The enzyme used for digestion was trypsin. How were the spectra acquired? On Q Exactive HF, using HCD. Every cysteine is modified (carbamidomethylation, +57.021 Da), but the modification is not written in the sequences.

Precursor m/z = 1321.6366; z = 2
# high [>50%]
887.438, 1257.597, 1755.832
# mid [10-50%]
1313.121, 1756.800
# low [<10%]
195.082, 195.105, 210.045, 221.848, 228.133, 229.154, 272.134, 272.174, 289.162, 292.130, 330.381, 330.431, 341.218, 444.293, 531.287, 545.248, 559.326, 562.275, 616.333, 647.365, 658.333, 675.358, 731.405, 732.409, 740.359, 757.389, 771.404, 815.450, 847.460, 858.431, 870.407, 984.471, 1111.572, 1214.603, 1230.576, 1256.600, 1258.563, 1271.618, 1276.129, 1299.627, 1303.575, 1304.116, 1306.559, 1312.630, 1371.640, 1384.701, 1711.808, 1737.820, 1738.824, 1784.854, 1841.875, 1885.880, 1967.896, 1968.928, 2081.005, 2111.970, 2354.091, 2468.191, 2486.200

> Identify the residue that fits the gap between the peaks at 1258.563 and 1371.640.
With a residue mass of 113.084, leucine or isoleucine (L/I) matches the gap of 113.077.

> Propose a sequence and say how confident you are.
{"YQNRIPDPCNIGLNETPEIENR": "99%"}

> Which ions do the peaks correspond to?
int. NI (228.133); y(2)-NH3 (272.134); y(2) (289.162); b(2) (292.130); y(4) (531.287); b(4)-NH3 (545.248); b(4) (562.275); a(5) (647.365); b(5)-NH3 (658.333); b(5) (675.358); y(6)-NH3 (740.359); y(6) (757.389); y(7) (858.431); b(7)-NH3 (870.407); b(7) (887.438); b(8) (984.471); y(10) (1214.603); a(10) (1230.576); b(10) (1258.563); y(11) (1271.618); p-H2O^2 (1312.630); p-NH3^2 (1313.121); b(11) (1371.640); y(12) (1384.701); y(15)-H2O (1737.820); y(15)-NH3 (1738.824); y(15) (1755.832); b(15) (1784.854); b(16) (1885.880); y(17) (1967.896); y(18) (2081.005); b(18) (2111.970); b(20) (2354.091); b(21) (2468.191)

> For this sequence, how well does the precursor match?
The expected m/z is 1321.6350, making the error +1.2 ppm.

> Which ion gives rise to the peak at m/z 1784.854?
The ion b(15) accounts for m/z 1784.854: the first 15 residues (YQNRIPDPCNIGLNE), charge 1+.